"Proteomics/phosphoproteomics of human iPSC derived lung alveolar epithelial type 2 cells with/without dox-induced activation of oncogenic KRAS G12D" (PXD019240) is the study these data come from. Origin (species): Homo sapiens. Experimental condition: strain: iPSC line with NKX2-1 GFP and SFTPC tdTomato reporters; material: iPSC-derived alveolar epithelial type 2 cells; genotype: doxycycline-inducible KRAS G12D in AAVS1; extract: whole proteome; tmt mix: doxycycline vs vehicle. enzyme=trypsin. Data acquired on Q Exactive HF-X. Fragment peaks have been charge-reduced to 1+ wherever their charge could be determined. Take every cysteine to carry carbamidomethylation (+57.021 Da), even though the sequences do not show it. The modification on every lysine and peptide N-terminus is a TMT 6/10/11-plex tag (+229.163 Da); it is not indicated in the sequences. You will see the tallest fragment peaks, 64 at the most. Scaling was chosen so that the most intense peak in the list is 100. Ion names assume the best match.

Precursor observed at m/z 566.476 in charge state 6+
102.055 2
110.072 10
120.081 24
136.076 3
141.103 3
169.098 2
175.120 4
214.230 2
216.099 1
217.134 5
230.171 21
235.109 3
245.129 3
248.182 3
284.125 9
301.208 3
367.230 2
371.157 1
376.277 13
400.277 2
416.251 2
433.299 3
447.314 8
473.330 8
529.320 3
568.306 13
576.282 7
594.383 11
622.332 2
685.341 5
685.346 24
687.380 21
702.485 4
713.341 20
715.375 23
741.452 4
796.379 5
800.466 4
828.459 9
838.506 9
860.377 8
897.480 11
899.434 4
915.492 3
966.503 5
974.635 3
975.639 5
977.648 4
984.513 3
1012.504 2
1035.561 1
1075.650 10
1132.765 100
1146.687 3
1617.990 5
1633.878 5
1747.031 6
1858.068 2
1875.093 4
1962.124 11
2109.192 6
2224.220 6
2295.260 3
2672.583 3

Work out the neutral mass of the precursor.
The calculation (m/z − 1.00728) × 6 returns 3392.812 Da.

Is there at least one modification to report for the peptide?
No reportable modification.

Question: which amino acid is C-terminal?
Arginine (R)

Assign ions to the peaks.
175.120,y1
702.485,y4
1075.650,y7
1146.687,y8
1617.990,y10
1747.031,y11
1875.093,y12
1962.124,y13
2109.192,y14
2224.220,y15
2295.260,y16
367.230,b1
568.306,b4
715.375,b5
828.459,b6
915.492,b7
529.320,y7-H2O^2
1858.068,y12-NH3
897.480,b7-H2O
984.513,b8-H2O
687.380,a5
800.466,a6
284.125,int PAD
371.157,int SPAD
102.055,imm E
110.072,imm H
120.081,imm F
230.171,tag ion

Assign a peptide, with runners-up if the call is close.
HSGGFLSSPADFSQENKAPFEAVKR [99%]

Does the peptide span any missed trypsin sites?
The number of missed sites is 2: after K17 and K24.